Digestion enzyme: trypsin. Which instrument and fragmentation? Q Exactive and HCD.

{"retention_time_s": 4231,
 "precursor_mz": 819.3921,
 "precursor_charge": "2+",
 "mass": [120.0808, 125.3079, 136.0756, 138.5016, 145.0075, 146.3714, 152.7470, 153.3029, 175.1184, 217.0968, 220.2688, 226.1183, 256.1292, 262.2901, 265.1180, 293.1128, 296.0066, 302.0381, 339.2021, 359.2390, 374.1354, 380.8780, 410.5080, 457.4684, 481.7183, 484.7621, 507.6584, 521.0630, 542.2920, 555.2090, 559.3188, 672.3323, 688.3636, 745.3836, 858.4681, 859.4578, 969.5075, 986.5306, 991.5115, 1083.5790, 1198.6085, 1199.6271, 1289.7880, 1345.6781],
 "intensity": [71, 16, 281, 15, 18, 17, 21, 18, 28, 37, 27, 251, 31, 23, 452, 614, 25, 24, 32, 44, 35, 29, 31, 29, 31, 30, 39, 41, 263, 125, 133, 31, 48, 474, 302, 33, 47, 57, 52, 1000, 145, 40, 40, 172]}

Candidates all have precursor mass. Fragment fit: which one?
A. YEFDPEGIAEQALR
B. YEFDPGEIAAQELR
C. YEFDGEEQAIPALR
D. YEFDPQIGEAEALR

Option D: YEFDPQIGEAEALR. How many b and y ions match? 9 for A, 8 for B, 8 for C and 13 for D.

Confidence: very strong
Assignments:
mz,ion
175.1184,y1 +R
359.2390,y3 +AL
559.3188,y5 +AE
688.3636,y6 +E
745.3836,y7 +G
858.4681,y8 +I
986.5306,y9 +Q
1083.5790,y10 +P
542.2920,y10++
1198.6085,y11 +D
1345.6781,y12 +F
293.1128,b2 +YE
555.2090,b4 +FD
969.5075,y9-NH3
484.7621,y9-H2O++
265.1180,a2
226.1183,internal-PQ
339.2021,internal-PQI
120.0808,F immonium
136.0756,Y immonium